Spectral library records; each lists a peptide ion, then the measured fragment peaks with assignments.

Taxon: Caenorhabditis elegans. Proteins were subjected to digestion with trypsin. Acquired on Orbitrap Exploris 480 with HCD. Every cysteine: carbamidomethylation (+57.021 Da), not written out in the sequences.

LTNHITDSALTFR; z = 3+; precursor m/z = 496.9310
120.080 14 <F immonium>
129.101 7
131.081 5
142.122 6
147.112 4
157.060 7
157.133 8
158.093 3 <y1-NH3+>
159.091 4
170.060 7
173.128 4
174.087 13
175.118 35 <y1+>
185.055 5
187.107 3
187.143 18 <a2+>
199.071 3 <internal TD-H2O>
200.138 3
202.081 19
215.138 11 <b2+>
217.081 3 <internal TD>
219.149 3
221.127 9 <internal TF-CO>
223.155 4 <internal HI-CO>
232.140 8
235.082 5
249.122 9 <internal TF>
251.150 7 <internal HI>
252.107 9 <internal NH>
259.656 4 <y4-H2O++>
268.089 3
268.663 7 <y4++>
276.167 5
285.118 12
303.127 4
305.160 9 <y2-NH3+>
322.186 24 <y2+>
323.185 3
335.146 4 <internal TNH-H2O>
345.224 10
353.155 16 <internal TNH>
363.139 3
365.191 3 <internal NHI>
379.205 5
389.198 4 <b7-H2O++>
398.202 6 <b7++>
405.209 13 <y7++>
423.233 100 <y3+>
432.188 3
432.712 7 <b8-H2O++>
438.245 15 <a4+>
441.715 4 <b8++>
444.290 29
448.231 3 <b4-H2O+>
449.228 4
454.230 3
454.732 4
466.241 24 <b4+>
467.235 7
518.306 4 <y4-H2O+>
519.297 4
536.317 90 <y4+>
543.359 35
551.325 5 <a5+>
567.294 4
579.322 20 <b5+>
580.805 8 <y10++>
581.287 5
593.303 3
607.355 26 <y5+>
618.320 3
629.313 6 <y11-NH3++>
637.825 7 <y11++>
670.830 6
679.336 3
679.842 5 <y12-NH3++>
680.365 6 <b6+>
682.314 5
688.349 6 <y12++>
690.287 4
690.428 44
694.383 23 <y6+>
733.348 7
751.341 3
752.344 4
777.391 5 <b7-H2O+>
791.478 27
795.396 17 <b7+>
805.384 5
809.417 16 <y7+>
822.382 5
864.417 16 <b8-H2O+>
878.504 4
882.426 15 <b8+>
888.490 7
892.446 5 <y8-H2O+>
910.457 27 <y8+>
935.453 17 <b9-H2O+>
953.461 13 <b9+>
1023.540 13 <y9+>
Reliability: high